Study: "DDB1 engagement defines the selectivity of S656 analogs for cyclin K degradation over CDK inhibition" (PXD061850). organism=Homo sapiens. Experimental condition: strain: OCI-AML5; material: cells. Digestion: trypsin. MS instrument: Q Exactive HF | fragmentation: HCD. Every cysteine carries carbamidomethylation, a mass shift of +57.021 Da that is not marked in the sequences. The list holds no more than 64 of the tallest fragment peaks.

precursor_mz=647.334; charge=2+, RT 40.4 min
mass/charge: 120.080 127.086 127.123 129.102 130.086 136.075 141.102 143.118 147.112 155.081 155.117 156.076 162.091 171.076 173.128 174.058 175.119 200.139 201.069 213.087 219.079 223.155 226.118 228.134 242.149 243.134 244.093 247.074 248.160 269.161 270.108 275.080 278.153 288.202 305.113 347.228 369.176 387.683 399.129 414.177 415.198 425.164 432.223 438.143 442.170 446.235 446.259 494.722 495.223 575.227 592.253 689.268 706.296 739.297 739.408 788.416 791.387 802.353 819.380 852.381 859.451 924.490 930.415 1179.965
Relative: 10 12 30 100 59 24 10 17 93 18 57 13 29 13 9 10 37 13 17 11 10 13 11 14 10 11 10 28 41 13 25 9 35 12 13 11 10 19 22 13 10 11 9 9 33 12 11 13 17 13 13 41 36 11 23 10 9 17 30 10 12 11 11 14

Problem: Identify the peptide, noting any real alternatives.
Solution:
#1 [Delta:H(2)C(2)]-KNYCNIQVTK	85%

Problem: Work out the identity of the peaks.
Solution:
mz,ion
129.102,y1-H2O
147.112,y1
130.086,y1-NH3
155.117,b1
248.160,y2
689.268,b5-NH3
706.296,b5
127.123,a1
819.380,b6
136.075,imm Y
802.353,b6-NH3
592.253,b4
575.227,b4-NH3
269.161,b2
930.415,b7-NH3
347.228,y3
415.198,b3-NH3
791.387,a6
438.143,internal-NYC
432.223,b3

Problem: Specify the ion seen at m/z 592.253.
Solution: m/z 592.253 represents b4, namely the first 4 residues (KNYC), charge 1+.